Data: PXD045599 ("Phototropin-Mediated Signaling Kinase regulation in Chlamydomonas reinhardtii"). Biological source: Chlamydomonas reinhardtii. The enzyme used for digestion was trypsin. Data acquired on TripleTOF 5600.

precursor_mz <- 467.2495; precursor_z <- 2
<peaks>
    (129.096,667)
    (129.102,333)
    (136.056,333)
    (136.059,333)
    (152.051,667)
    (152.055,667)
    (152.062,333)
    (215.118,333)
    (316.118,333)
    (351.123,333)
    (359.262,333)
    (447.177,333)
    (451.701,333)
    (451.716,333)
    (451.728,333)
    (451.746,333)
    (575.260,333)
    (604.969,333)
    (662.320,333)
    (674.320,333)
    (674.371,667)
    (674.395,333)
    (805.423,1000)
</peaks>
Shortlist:
#1 KMDAEVLK - high
PTMs: none; Chemical formula: C40H72N10O13S; Calculated monoisotopic mass: 932.5001 Da; Error: -16.8 ppm; Backbone bonds with an ion: 4 of 7; Protein match: Large ribosomal subunit protein uL18 C-terminal eukaryotes domain-containing protein (CHLRE_14g621450v5, A8HP55); Species: Chlamydomonas reinhardtii
Peaks accounted for: 805.423 is y7+; 674.371 is y6+; 129.102 is y1-H2O+; 359.262 is y3+; 575.260 is b5+; 674.320 is b6+